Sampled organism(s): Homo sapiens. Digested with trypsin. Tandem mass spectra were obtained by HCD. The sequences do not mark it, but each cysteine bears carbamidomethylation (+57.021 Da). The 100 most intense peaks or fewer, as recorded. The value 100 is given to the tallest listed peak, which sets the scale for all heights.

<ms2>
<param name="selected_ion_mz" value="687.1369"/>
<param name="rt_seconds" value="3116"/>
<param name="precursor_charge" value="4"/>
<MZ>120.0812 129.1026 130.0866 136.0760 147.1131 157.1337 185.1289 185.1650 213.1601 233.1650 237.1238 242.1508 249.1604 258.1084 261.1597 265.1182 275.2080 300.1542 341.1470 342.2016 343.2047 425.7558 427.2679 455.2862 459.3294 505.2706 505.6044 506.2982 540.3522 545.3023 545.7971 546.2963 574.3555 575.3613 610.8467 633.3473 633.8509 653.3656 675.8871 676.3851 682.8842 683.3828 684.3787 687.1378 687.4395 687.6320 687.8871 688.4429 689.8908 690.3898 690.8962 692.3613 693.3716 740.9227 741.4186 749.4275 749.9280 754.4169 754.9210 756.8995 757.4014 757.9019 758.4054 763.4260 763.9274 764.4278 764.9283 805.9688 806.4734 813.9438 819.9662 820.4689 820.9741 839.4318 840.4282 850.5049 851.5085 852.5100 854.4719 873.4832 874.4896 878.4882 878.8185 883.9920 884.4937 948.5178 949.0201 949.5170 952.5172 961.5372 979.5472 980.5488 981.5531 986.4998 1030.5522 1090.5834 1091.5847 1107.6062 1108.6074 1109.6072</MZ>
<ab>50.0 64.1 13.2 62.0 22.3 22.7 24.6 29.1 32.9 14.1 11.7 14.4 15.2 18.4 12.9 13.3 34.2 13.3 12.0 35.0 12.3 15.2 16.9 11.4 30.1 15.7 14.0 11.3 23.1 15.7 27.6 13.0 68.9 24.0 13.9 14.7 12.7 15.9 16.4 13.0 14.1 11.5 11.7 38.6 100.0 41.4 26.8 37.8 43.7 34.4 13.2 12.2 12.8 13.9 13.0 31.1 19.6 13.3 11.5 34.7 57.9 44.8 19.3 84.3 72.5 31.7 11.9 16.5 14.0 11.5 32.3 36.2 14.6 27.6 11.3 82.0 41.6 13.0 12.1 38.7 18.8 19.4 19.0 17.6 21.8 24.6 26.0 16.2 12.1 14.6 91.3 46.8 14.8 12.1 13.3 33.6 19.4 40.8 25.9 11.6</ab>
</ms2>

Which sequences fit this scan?
1. IANKLFGEKTYLFLQEYLDAIKK [0.99]

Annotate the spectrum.
y1 = 147.1131 | y2 = 275.2080 | y4 = 459.3294 | y5 = 574.3555 | y7 = 850.5049 | y7++ = 425.7558 | y8 = 979.5472 | y9 = 1107.6062 | y10++ = 610.8467 | y11++ = 684.3787 | y12++ = 740.9227 | y21+++ = 854.4719 | b2 = 185.1289 | b4 = 427.2679 | b5 = 540.3522 | b8 = 873.4832 | b11++ = 633.3473 | b12++ = 689.8908 | b13++ = 763.4260 | b14++ = 819.9662 | b15++ = 883.9920 | b16++ = 948.5178 | y1-H2O = 129.1026 | y1-NH3 = 130.0866 | y8-H2O = 961.5372 | y9-NH3 = 1090.5834 | y9-H2O++ = 545.3023 | y9-NH3++ = 545.7971 | y13-NH3++ = 813.9438 | b13-H2O++ = 754.4169 | a2 = 157.1337 | p-NH3++++ = 682.8842 | p++++ = 687.1378 | internal-LF-CO = 233.1650 | internal-TY-CO = 237.1238 | internal-LQ = 242.1508 | internal-QE = 258.1084 | internal-LF = 261.1597 | internal-TY = 265.1182 | internal-LDA = 300.1542 | internal-KTYL = 506.2982 | imm. F = 120.0812 | imm. Y = 136.0760 | y9-NH3++ 13C = 546.2963 | y5 13C = 575.3613 | b11++ 13C = 633.8509 | b12++ 13C = 690.3898 | b12++ 13C2 = 690.8962 | y12++ 13C = 741.4186 | b13-H2O++ 13C = 754.9210 | b13++ 13C = 763.9274 | b13++ 13C2 = 764.4278 | b13++ 13C3 = 764.9283 | b14++ 13C = 820.4689 | b14++ 13C2 = 820.9741 | y7 13C = 851.5085 | y7 13C2 = 852.5100 | b8 13C = 874.4896 | b15++ 13C = 884.4937 | b16++ 13C = 949.0201 | b16++ 13C2 = 949.5170 | y8 13C = 980.5488 | y8 13C2 = 981.5531 | y9-NH3 13C = 1091.5847 | y9 13C = 1108.6074 | y9 13C2 = 1109.6072

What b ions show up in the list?
b2, b4, b5, b8, b11, b12, b13, b14, b15 and b16.

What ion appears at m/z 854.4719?
What appears at m/z 854.4719 is y21+++, namely the last 21 residues (NKLFGEKTYLFLQEYLDAIKK), charge 3+.